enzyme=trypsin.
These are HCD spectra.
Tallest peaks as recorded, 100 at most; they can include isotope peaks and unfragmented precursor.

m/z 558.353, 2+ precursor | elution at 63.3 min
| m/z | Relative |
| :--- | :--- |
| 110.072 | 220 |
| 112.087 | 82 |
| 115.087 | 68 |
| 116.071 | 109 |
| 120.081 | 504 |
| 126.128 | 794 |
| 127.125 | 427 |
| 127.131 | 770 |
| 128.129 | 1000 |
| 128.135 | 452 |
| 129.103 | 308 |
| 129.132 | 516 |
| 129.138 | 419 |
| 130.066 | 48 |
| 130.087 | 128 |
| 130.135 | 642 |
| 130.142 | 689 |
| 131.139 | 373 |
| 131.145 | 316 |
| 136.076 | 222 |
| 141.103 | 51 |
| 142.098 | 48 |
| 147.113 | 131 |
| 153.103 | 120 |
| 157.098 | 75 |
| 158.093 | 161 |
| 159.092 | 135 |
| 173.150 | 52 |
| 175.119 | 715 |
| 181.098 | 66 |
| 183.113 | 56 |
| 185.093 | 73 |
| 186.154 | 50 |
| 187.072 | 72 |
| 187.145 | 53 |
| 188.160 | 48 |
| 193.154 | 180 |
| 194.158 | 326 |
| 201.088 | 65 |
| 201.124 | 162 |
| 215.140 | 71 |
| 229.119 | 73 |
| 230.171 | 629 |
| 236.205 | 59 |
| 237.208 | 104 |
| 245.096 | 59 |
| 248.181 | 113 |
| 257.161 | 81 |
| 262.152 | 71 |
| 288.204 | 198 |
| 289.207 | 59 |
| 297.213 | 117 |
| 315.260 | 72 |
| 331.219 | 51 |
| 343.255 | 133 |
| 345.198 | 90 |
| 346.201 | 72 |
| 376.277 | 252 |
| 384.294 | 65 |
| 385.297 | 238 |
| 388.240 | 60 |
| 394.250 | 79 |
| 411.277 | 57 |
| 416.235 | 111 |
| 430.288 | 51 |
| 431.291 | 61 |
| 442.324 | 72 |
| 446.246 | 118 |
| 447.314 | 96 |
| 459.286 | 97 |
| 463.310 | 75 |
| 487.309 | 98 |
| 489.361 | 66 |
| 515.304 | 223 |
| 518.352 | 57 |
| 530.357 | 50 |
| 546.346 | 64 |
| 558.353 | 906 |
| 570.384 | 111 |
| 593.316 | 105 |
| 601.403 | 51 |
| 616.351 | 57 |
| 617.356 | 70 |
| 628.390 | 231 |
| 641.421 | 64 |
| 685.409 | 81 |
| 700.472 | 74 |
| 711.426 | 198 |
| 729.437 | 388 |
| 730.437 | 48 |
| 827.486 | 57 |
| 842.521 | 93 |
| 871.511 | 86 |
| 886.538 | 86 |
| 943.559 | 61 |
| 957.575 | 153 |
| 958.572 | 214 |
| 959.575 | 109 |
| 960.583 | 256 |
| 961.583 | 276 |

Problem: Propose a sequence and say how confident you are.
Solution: {"(+229.16)-GEVLTIVR": 0.99}

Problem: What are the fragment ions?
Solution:
128.129 → reporter
558.353 → prec(2+)
126.128 → reporter
127.131 → reporter
175.119 → y1
130.142 → reporter
130.135 → reporter
230.171 → intact tag
129.132 → reporter
128.135 → reporter
127.125 → reporter
129.138 → reporter
729.437 → b5
131.139 → reporter
131.145 → reporter
628.390 → b4
515.304 → b3
711.426 → b5-18
158.093 → y1-17
416.235 → b2
487.309 → a3
842.521 → b6
112.087 → immonium R-17
257.161 → y2-17
700.472 → y6
388.240 → a2
601.403 → y5
730.437 → b5 iso1

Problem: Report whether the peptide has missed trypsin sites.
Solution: None present.

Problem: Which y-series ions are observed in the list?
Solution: y1, y5 and y6.

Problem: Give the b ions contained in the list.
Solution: b2, b3, b4, b5 and b6.